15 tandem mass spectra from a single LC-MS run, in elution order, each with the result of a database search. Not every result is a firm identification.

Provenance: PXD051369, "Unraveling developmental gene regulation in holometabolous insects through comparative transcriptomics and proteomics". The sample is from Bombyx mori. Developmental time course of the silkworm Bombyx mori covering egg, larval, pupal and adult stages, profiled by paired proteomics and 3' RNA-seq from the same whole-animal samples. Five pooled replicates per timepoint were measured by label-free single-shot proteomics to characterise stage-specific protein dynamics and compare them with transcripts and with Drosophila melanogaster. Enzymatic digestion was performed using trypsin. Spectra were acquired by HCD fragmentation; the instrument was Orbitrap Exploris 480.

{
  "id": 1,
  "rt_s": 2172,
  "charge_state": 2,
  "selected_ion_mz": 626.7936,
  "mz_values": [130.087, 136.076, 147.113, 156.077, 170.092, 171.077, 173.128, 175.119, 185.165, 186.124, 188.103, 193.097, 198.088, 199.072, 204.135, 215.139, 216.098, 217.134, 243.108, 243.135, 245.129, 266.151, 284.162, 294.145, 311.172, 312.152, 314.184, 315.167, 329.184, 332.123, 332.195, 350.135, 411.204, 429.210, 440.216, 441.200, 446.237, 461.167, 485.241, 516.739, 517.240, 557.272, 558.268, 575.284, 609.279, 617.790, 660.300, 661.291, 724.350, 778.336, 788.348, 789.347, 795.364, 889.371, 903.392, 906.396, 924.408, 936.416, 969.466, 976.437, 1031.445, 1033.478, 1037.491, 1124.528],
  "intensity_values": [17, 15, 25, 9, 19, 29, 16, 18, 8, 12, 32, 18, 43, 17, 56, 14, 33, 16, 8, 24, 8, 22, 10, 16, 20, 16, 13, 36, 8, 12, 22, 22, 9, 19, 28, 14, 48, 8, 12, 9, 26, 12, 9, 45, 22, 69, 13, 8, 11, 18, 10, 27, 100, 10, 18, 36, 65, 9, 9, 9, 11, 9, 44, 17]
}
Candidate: unknown

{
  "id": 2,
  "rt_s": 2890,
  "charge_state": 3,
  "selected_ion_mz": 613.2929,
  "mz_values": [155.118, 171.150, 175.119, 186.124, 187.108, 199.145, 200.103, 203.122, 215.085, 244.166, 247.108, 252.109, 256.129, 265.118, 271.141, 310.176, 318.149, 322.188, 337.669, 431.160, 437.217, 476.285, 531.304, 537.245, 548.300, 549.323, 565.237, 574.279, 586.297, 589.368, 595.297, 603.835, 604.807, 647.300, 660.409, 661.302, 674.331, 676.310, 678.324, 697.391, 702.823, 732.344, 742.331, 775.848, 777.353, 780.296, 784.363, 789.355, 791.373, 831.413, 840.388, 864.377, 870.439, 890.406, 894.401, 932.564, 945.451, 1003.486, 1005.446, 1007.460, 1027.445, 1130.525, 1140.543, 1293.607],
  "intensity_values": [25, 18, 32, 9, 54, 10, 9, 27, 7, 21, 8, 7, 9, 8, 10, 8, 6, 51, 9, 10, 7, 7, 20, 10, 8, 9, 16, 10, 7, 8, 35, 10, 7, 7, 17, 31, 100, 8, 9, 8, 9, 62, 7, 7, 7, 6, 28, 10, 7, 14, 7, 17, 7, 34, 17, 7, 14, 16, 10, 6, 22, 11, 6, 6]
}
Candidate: VMK[+58.0055]QYGQNVASHDFR (more likely than not)
Identified fragments: y1 at 175.12, b3-H2O++ at 200.10, a2 at 203.12, y2 at 322.19, y3 at 437.22, y4 at 574.28, y11++ at 647.30, y5 at 661.30, y12-NH3++ at 702.82, y6 at 732.34, y7 at 831.41, y8 at 945.45, b8 at 1007.46, y10 at 1130.53, y11 at 1293.61

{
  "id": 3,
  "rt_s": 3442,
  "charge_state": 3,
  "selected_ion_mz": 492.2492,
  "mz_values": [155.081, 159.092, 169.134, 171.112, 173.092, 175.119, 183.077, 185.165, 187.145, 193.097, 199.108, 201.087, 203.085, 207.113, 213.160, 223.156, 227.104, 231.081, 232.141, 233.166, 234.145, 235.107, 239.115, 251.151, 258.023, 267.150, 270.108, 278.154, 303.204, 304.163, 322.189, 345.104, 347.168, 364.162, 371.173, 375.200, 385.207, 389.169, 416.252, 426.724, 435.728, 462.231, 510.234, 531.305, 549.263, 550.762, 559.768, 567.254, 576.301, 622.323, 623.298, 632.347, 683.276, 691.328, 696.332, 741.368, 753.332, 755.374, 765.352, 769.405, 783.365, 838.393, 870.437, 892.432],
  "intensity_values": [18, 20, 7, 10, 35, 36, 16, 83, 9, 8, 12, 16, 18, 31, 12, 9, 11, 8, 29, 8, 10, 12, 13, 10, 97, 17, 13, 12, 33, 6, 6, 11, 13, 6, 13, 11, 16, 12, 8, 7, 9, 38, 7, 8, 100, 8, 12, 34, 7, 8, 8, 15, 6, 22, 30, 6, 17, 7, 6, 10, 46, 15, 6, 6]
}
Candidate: VIGSPEHYAW[+31.9898]GVK (less likely)
Identified fragments: immonium W at 159.09, a2 at 185.17, b2 at 213.16, y3 at 303.20, y9-H2O++ at 550.76, y9++ at 559.77, y6 at 755.37, y7 at 892.43

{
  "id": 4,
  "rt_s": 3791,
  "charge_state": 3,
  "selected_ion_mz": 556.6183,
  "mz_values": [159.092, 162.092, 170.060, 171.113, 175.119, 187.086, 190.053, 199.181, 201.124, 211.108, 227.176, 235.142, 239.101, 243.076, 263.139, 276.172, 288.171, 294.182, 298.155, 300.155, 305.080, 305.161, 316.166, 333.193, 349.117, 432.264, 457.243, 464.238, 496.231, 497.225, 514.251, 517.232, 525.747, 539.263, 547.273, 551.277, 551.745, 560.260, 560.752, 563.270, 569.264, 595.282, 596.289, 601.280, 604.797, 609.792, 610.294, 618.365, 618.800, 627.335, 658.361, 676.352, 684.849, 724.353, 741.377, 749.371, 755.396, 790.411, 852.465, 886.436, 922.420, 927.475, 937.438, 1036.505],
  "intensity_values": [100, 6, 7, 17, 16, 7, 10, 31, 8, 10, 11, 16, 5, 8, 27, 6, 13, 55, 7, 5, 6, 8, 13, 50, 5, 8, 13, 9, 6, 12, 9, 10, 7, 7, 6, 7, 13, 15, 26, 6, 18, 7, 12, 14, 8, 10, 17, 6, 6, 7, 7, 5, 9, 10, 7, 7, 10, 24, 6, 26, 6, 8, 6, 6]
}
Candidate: [+42.0106]-KEVDINHGDSVVWK (highly likely)
Elemental formula: C74H114N20O24
Calculated monoisotopic mass: 1666.8315 Da
Error: +0.9 ppm
Explained intensity: 47%
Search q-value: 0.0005
Organism: Bombyx mori
Order not fixed by the main ion series: V3-D4, G8-D9, W13-K14
Identified fragments: immonium W at 159.09, b1 at 171.11, b2 at 300.16, y2-NH3 at 316.17, y2 at 333.19, y3 at 432.26, y8++ at 464.24, b4-NH3 at 497.23, b4 at 514.25, b9-NH3++ at 517.23, b9++ at 525.75, b10-H2O++ at 560.26, b10-NH3++ at 560.75, b10++ at 569.26, b11-H2O++ at 609.79, y5 at 618.37, b11++ at 618.80, b5 at 627.34, y12++ at 684.85, b6-NH3 at 724.35, b6 at 741.38, y13++ at 749.37, y7 at 790.41, y8 at 927.48

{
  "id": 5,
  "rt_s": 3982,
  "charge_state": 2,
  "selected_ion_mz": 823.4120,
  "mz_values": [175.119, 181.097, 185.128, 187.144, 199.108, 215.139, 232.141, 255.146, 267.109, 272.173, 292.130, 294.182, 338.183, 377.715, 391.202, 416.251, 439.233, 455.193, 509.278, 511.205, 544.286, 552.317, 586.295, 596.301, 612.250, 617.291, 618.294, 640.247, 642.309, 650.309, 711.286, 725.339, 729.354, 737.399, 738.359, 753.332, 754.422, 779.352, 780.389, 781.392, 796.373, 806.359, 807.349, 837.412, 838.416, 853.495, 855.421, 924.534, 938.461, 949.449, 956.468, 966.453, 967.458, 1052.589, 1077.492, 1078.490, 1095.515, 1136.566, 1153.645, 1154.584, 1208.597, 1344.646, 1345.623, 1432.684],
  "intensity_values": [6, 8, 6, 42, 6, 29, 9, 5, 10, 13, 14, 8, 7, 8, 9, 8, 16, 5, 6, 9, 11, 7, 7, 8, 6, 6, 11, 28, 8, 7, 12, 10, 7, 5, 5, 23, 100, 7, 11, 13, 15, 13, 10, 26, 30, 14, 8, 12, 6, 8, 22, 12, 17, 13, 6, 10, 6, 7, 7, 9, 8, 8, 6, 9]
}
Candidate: TLAH[+15.9949]LQEGPSSGSAFK (more likely than not)
Identified fragments: a2 at 187.14, b2 at 215.14, y2 at 294.18, int(LAH[+15.9949]) at 338.18, b4 at 439.23, y5 at 509.28, b5 at 552.32, y6 at 596.30, y8 at 780.39, y9 at 837.41, y10 at 966.45, y11-NH3 at 1077.49

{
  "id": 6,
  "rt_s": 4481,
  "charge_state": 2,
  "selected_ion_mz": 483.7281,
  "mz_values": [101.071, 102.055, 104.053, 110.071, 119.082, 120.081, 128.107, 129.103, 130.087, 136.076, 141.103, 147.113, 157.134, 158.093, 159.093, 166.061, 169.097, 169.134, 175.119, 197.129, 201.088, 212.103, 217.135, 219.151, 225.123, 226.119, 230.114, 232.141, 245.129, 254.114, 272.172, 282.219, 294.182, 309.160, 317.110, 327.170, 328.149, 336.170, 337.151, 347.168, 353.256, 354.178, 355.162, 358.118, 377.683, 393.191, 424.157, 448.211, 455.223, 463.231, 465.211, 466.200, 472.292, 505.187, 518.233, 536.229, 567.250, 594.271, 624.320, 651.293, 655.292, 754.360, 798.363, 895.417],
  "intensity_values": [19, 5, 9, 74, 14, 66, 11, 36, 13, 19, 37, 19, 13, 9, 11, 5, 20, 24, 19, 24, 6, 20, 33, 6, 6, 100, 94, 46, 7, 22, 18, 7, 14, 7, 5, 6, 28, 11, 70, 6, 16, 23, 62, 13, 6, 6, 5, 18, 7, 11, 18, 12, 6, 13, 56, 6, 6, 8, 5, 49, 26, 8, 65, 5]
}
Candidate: APFGM[+31.9898]HFK (about even)
Identified fragments: immonium M at 104.05, immonium H at 110.07, immonium F at 120.08, y1-H2O at 129.10, y1-NH3 at 130.09, a2 at 141.10, y1 at 147.11, b2 at 169.10, y2 at 294.18, int(GM[+31.9898]H) at 358.12, y7++ at 448.21, int(FGM[+31.9898]H) at 505.19, y4 at 594.27, y5 at 651.29, y6 at 798.36, y7 at 895.42

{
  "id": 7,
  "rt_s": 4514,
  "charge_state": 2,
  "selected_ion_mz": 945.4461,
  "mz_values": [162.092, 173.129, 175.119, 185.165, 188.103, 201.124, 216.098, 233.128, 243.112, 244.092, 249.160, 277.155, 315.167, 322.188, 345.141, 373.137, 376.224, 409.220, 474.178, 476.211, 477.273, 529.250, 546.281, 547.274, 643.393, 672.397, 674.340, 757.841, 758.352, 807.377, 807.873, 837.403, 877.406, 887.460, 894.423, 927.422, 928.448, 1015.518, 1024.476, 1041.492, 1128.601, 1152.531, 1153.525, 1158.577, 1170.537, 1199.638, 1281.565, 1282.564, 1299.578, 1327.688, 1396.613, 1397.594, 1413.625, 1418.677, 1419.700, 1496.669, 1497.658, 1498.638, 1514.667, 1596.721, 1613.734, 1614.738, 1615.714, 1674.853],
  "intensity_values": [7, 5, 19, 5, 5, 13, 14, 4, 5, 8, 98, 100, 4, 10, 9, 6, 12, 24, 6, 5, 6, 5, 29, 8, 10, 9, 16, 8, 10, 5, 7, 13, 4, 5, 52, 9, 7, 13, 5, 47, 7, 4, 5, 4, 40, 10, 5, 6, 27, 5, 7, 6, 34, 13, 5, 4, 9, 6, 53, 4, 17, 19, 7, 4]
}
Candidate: YLVTNEEFGYQHS[+27.9949]FK (more likely than not); else YLVTNEEFGYQHSFK[+27.9949] (less likely)
The fragments leave the site open.
Identified fragments (best match): int(VT) at 201.12, a2 at 249.16, b2 at 277.16, int(NEE) at 373.14, b3 at 376.22, y3 at 409.22, b4 at 477.27, y4-NH3 at 529.25, y4 at 546.28, y5 at 674.34, y12++ at 757.84, y13++ at 807.38, y13++ M+1 at 807.87, y6 at 837.40, y7-NH3 at 877.41, y7 at 894.42, y8-NH3 at 1024.48, y8 at 1041.49, y9-H2O at 1152.53, y9-NH3 at 1153.53, y9 at 1170.54, y10-H2O at 1281.57, y10-NH3 at 1282.56, y10 at 1299.58, y11-NH3 at 1396.61, y11 at 1413.63, y12-H2O at 1496.67, y12-NH3 at 1497.66, y12 at 1514.67, b13 at 1596.72, y13 at 1613.73, y13 M+1 at 1614.74

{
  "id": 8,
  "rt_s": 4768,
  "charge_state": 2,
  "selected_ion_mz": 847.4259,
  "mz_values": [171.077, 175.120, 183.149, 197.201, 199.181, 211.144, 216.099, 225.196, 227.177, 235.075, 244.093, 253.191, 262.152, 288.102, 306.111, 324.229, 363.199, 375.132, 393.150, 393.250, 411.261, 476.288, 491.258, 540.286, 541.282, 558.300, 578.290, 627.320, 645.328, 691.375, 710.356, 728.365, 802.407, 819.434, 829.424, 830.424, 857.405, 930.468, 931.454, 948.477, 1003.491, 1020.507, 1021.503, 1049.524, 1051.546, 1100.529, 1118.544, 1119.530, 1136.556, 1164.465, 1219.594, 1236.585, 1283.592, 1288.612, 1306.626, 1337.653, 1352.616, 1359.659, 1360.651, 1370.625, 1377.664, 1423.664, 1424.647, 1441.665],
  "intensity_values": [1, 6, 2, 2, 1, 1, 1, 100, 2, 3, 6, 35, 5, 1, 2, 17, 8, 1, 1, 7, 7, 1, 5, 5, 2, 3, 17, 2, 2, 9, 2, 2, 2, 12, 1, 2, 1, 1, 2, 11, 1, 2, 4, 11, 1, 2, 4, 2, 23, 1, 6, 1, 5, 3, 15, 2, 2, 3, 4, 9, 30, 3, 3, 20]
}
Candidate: [+26.0157]-LIASM[+15.9949]STEQLSQTSR (about even)
Identified fragments: y1 at 175.12, int(SQ) at 216.10, a2 at 225.20, int(SM[+15.9949]) at 235.08, b2 at 253.19, y2 at 262.15, int(ASM[+15.9949]-H2O) at 288.10, int(ASM[+15.9949]) at 306.11, b3 at 324.23, y3 at 363.20, b4-H2O at 393.25, b4 at 411.26, y4 at 491.26, b5-H2O at 540.29, b5 at 558.30, y5 at 578.29, b6-H2O at 627.32, b6 at 645.33, y6 at 691.38, b7-H2O at 728.37, y7-NH3 at 802.41, y7 at 819.43, b8-H2O at 857.41, y8-H2O at 930.47, y8-NH3 at 931.45, y8 at 948.48, y9 at 1049.52, y10-H2O at 1118.54, y10-NH3 at 1119.53, y10 at 1136.56, y11-CH4SO at 1219.59, y11 at 1283.59, y12-CH4SO at 1306.63, y12-H2O at 1352.62, y12 at 1370.63, y13-CH4SO at 1377.66, y13-H2O at 1423.66, y13-NH3 at 1424.65, y13 at 1441.67

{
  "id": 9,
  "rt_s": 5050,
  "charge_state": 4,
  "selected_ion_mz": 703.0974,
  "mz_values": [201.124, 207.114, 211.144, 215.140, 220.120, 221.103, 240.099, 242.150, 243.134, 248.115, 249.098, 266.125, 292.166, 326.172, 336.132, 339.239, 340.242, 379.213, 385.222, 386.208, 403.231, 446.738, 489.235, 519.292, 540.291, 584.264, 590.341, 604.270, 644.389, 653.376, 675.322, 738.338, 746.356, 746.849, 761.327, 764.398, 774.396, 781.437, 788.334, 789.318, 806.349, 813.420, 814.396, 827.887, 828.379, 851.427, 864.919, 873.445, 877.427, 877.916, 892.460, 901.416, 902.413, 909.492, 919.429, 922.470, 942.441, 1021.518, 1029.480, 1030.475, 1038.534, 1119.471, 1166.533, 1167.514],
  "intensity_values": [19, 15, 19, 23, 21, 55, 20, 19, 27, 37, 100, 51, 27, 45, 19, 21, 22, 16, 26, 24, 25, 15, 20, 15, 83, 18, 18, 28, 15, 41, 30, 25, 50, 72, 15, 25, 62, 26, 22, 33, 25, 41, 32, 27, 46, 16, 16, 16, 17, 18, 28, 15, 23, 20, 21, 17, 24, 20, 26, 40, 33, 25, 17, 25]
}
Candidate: QHSQD[-18.0106]DIIQHPLDYVEQQIHQQK (less likely); else QHSQDD[-18.0106]IIQHPLDYVEQQIHQQK (less likely)
The fragments leave the site open.
Identified fragments (best match): int(PL) at 211.14, int(IQ) at 242.15, b2-H2O at 248.12, b2-NH3 at 249.10, b2 at 266.13, int(PLD) at 326.17, b3-NH3 at 336.13, int(IQH) at 379.21, y3-H2O at 385.22, y3-NH3 at 386.21, y3 at 403.23, y7-NH3++ at 446.74, int(PLDY) at 489.24, y4 at 540.29, b10-NH3++ at 584.26, y5 at 653.38, b13-H2O++ at 746.36, b13-NH3++ at 746.85, y6-NH3 at 764.40, y6 at 781.44, b7-H2O at 788.33, b7-NH3 at 789.32, b7 at 806.35, y13++ at 813.42, b14-H2O++ at 827.89, b14-NH3++ at 828.38, y14-NH3++ at 873.45, b15-H2O++ at 877.43, b15-NH3++ at 877.92, y7-NH3 at 892.46, b8-H2O at 901.42, b8-NH3 at 902.41, y7 at 909.49, b8 at 919.43, b16-NH3++ at 942.44, y8-NH3 at 1021.52, b9-H2O at 1029.48, y8 at 1038.53, b10-H2O at 1166.53, b10-NH3 at 1167.51

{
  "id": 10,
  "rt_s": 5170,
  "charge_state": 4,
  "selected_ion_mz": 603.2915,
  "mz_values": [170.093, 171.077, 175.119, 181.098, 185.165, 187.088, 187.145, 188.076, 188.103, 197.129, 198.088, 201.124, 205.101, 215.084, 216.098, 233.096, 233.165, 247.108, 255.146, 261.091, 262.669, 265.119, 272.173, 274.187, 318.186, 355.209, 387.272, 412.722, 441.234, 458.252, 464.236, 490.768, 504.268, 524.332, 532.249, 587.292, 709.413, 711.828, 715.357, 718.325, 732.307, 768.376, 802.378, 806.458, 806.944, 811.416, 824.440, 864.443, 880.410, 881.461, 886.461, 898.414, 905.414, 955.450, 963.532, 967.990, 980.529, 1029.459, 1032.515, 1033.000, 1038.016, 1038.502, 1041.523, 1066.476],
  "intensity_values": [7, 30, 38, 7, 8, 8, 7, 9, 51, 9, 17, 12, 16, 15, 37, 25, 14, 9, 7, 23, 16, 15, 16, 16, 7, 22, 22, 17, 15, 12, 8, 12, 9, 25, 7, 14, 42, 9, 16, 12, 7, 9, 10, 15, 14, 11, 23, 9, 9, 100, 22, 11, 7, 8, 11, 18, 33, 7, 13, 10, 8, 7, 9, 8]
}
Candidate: NTMEYC[+57.0215]YK[+42.0106]LWVGNGQHIVR (more likely than not)
Identified fragments: y1 at 175.12, a2 at 188.10, b2-H2O at 198.09, b2 at 216.10, y4++ at 262.67, y2 at 274.19, y5-NH3++ at 318.19, y6++ at 355.21, y3 at 387.27, y4 at 524.33, y6 at 709.41, y14++ at 886.46, y15++ at 967.99, y16++ at 1032.52

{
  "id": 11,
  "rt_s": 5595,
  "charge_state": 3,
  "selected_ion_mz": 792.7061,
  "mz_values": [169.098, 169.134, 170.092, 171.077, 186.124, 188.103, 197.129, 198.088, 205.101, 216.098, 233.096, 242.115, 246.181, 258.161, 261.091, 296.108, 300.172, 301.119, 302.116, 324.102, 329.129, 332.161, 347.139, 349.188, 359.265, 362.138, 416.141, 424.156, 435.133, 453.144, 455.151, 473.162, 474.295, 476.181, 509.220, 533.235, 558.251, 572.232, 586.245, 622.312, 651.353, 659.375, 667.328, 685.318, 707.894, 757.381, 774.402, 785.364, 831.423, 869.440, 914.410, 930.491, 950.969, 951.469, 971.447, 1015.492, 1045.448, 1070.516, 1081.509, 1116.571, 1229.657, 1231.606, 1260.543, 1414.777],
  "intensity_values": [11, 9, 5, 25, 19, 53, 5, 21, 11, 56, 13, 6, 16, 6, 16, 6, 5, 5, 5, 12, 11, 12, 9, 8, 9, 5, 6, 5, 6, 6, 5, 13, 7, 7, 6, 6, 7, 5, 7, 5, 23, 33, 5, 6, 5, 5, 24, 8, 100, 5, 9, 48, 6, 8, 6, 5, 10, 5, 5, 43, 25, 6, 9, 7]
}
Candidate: NTMEYC[+57.0215]YK[+58.0055]LWVGNGQDIVK (about even)
Identified fragments: a2 at 188.10, b2-H2O at 198.09, b2 at 216.10, y2 at 246.18, b3-H2O at 329.13, b3 at 347.14, y3 at 359.27, int(TME) at 362.14, int(MEY) at 424.16, int(EYC[+57.0215]-H2O) at 435.13, int(EYC[+57.0215]) at 453.14, y4 at 474.30, b4 at 476.18, y6 at 659.38, y12++ at 707.89, y14++ at 869.44, y15++ at 950.97, y15++ M+1 at 951.47, y16++ at 1015.49, y12 at 1414.78

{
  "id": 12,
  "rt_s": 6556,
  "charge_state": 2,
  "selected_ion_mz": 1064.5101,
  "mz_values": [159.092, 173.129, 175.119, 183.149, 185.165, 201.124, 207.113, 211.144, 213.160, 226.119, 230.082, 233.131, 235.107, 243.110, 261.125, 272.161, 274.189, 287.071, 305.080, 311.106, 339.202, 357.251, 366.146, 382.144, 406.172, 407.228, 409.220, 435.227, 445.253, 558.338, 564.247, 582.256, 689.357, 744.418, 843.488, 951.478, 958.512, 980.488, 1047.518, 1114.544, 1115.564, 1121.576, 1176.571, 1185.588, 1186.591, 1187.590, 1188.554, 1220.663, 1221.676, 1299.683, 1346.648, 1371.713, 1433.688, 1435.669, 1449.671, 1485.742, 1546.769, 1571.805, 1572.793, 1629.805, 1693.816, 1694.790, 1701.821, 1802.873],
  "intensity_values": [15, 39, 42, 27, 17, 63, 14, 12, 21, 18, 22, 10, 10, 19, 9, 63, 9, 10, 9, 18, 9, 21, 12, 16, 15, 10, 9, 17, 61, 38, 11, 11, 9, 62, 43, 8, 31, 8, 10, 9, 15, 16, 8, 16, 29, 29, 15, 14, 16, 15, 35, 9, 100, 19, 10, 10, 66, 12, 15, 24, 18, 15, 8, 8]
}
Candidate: SLAYM[+15.9949]LSD[-18.0106]AGYDVWLGNVR (highly likely)
Elemental formula: C96H142N24O29S
Calculated monoisotopic mass: 2127.0095 Da
Error: -1.8 ppm
Explained intensity: 60%
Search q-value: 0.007
Organism: Bombyx mori
Order not fixed by the main ion series: S1-L2, D8-G10, G16-N17
Identified fragments: immonium W at 159.09, a2 at 173.13, y1 at 175.12, b2 at 201.12, int(AY-CO) at 207.11, int(AY) at 235.11, b3 at 272.16, y2 at 274.19, int(YM[+15.9949]) at 311.11, int(AYM[+15.9949]) at 382.14, a4 at 407.23, b4 at 435.23, y4 at 445.25, y5 at 558.34, b5-H2O at 564.25, b5 at 582.26, y6 at 744.42, y7 at 843.49, y8 at 958.51, y9 at 1121.58, y12 at 1346.65, y13 at 1433.69, y14 at 1546.77, y15-CH4SO at 1629.81, y15 at 1693.82

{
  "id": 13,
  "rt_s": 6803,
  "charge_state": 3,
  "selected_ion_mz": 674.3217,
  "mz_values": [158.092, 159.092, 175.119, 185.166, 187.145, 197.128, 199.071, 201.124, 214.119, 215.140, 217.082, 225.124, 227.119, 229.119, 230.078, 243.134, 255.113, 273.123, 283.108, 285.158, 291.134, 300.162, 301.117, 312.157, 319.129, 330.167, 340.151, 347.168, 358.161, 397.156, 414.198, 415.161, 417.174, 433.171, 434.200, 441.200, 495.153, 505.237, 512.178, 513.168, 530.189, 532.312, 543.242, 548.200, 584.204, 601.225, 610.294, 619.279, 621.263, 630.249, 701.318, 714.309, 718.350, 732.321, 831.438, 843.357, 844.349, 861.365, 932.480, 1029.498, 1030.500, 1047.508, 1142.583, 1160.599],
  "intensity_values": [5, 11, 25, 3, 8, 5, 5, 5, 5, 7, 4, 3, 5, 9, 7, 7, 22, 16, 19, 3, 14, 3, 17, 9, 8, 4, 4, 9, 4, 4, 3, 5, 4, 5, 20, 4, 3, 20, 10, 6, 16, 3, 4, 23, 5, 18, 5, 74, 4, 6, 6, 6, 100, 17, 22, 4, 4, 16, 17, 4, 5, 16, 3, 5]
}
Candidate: [+42.0106]-EFNDALELDTIVNASGDR (more likely than not)
Identified fragments: y1-NH3 at 158.09, y1 at 175.12, int(TI-CO) at 187.15, int(TI-H2O) at 197.13, int(DT-H2O) at 199.07, int(LD-CO) at 201.12, int(VN) at 214.12, int(TI) at 215.14, int(DT) at 217.08, int(LE-H2O) at 225.12, int(LD) at 229.12, int(ND) at 230.08, int(LE) at 243.13, y2-NH3 at 273.12, int(VNA) at 285.16, a2 at 291.13, b2-H2O at 301.12, int(LDT-H2O) at 312.16, b2 at 319.13, int(LDT) at 330.17, int(ELD-H2O) at 340.15, y3 at 347.17, int(ELD) at 358.16, int(NDAL) at 414.20, b3-H2O at 415.16, y4-NH3 at 417.17, b3 at 433.17, y4 at 434.20, y5 at 505.24, b4-H2O at 530.19, b4 at 548.20, b5-H2O at 601.23, y6 at 619.28, y7-NH3 at 701.32, b6-H2O at 714.31, y7 at 718.35, b6 at 732.32, y8 at 831.44, b7-H2O at 843.36, b7 at 861.37, y9 at 932.48, y10-H2O at 1029.50, y10-H2O M+1 at 1030.50, y10 at 1047.51, y11-H2O at 1142.58, y11 at 1160.60

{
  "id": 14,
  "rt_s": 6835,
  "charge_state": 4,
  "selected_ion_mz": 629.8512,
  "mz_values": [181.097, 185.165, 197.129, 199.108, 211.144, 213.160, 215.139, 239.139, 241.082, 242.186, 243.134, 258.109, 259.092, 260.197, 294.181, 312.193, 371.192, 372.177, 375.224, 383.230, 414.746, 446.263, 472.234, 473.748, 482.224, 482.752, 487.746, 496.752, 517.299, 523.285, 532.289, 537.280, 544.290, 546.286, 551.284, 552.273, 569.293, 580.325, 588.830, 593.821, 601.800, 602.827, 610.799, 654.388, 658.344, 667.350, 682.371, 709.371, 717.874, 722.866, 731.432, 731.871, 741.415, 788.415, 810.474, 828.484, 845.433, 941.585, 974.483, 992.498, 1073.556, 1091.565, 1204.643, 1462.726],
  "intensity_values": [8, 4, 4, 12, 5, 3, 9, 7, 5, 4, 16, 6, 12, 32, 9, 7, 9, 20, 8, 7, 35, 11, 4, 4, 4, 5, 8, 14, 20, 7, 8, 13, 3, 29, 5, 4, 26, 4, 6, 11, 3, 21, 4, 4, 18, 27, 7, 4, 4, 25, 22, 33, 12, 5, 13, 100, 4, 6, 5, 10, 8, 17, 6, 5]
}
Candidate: [+42.0106]-LTHKHDAFVLEEILPTLAADLK (less likely); else LTHK[+42.0106]HDAFVLEEILPTLAADLK (less likely)
The fragments leave the site open.
Identified fragments (best match): int(PT-H2O) at 181.10, int(VL-CO) at 185.17, int(TL-H2O) at 197.13, int(PT) at 199.11, int(LP) at 211.14, int(VL) at 213.16, int(TL) at 215.14, b2-H2O at 239.14, int(EE-H2O) at 241.08, y2-H2O at 242.19, int(LE) at 243.13, int(AAD) at 258.11, int(EE) at 259.09, y2 at 260.20, int(LPT-H2O) at 294.18, int(LPT) at 312.19, int(LAAD) at 371.19, int(LEE) at 372.18, y3 at 375.22, int(PTLA) at 383.23, y8++ at 414.75, y4 at 446.26, b8-H2O++ at 487.75, b8++ at 496.75, y5 at 517.30, b9-H2O++ at 537.28, b9++ at 546.29, int(PTLAAD) at 569.29, b10-H2O++ at 593.82, b10++ at 602.83, b11-H2O++ at 658.34, b11++ at 667.35, b12-H2O++ at 722.87, y7 at 731.43, b12++ at 731.87, b13++ at 788.42, y8-H2O at 810.47, y8 at 828.48, b7 at 845.43, b8-H2O at 974.48, b8 at 992.50, b9-H2O at 1073.56, b9 at 1091.57, b10 at 1204.64, b12 at 1462.73

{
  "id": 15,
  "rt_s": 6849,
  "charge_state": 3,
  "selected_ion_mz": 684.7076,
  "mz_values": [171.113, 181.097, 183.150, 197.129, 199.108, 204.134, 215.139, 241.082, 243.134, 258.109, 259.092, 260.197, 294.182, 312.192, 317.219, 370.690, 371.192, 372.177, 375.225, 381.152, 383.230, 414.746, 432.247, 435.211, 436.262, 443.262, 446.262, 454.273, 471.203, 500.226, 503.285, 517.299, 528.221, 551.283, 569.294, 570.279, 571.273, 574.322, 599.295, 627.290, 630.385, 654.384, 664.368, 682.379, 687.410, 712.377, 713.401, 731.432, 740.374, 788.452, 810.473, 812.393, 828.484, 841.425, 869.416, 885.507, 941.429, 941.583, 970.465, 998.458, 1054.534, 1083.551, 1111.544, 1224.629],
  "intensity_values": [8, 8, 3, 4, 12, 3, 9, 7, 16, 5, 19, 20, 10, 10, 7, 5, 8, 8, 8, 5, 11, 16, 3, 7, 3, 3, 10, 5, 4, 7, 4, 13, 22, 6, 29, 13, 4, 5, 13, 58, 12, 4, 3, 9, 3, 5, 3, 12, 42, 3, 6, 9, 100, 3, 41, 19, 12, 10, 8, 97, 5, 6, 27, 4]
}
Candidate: H[+57.0215]DAFVLEEILPTLAADLK (about even); else [+57.0215]-HDAFVLEEILPTLAADLK (less likely); else HD[+57.0215]AFVLEEILPTLAADLK (less likely)
The fragments leave the site open.
Identified fragments (best match): int(PT-CO) at 171.11, int(PT-H2O) at 181.10, int(TL-H2O) at 197.13, int(PT) at 199.11, int(TL) at 215.14, int(EE-H2O) at 241.08, int(LE) at 243.13, int(AAD) at 258.11, int(EE) at 259.09, y2 at 260.20, int(LPT-H2O) at 294.18, int(LPT) at 312.19, b6++ at 370.69, int(LAAD) at 371.19, int(LEE) at 372.18, y3 at 375.23, b3 at 381.15, int(PTLA) at 383.23, y8++ at 414.75, b7++ at 435.21, y4 at 446.26, a4 at 500.23, y5 at 517.30, b4 at 528.22, int(PTLAAD) at 569.29, a5 at 599.30, b5 at 627.29, y6 at 630.39, a6 at 712.38, y7 at 731.43, b6 at 740.37, y8-H2O at 810.47, y8 at 828.48, a7 at 841.43, b7 at 869.42, a8 at 970.47, b8 at 998.46, a9 at 1083.55, b9 at 1111.54, b10 at 1224.63